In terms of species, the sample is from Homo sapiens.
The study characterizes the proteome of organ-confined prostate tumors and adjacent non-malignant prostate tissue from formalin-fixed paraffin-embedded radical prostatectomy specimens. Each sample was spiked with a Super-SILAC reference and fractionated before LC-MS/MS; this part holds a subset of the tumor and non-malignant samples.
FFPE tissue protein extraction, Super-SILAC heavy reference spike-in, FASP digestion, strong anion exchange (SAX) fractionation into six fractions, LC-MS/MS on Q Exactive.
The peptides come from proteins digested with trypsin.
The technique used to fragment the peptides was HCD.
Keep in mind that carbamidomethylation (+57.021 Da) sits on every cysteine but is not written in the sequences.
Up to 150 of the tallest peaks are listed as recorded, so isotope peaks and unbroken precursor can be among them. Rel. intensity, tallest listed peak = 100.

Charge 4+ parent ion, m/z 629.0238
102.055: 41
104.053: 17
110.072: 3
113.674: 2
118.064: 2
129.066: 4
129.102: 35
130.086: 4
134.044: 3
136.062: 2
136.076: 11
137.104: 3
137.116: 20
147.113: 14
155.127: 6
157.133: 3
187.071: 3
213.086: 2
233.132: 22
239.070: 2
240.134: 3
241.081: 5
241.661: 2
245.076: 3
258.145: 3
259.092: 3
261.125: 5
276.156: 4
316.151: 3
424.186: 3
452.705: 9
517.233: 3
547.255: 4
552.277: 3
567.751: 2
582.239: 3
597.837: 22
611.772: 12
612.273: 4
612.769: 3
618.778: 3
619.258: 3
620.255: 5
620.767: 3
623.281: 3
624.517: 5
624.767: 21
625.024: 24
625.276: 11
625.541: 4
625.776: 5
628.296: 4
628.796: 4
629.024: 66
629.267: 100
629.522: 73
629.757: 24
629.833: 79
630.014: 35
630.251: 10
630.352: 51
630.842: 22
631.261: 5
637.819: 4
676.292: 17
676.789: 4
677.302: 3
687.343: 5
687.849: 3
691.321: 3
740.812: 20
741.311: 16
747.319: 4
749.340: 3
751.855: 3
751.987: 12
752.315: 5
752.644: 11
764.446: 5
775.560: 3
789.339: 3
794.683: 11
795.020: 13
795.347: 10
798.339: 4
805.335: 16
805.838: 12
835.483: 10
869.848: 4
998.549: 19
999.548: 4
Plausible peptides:
1. MKKEEEEEEEENRMSEEAEK, confident
Modified residues: none
Chemical formula: C99H161N27O45S2
Theoretical neutral mass: 2512.0581 Da
Error: +3.2 ppm
Backbone bonds with an ion: 11 of 19
From protein: Protein FAM177A1 (FAM177A1, Q8N128)
Species: Homo sapiens
Observed mass: 2512.066 Da
Peak assignments: 102.055 imm. E, 104.053 imm. M, 129.102 y1-H2O, 130.086 b3+++, 147.113 y1, 258.145 y2-H2O, 276.156 y2, 452.705 b7++, 517.233 b8++, 547.255 y9++, 611.772 y10++, 612.273 y10++ isotope, 612.769 y10++ 2nd isotope, 624.517 p-H2O++++, 624.767 p-NH3++++, 625.024 p-NH3++++ isotope, 625.276 p-NH3++++ 2nd isotope, 629.024 p++++, 676.292 y11++, 676.789 y11++ isotope, 740.812 y12++, 741.311 y12++ isotope, 751.987 y18+++, 752.315 y18+++ isotope, 752.644 y18+++ 2nd isotope, 794.683 y19+++, 795.020 y19+++ isotope, 805.335 y13++, 805.838 y13++ isotope, 869.848 y14++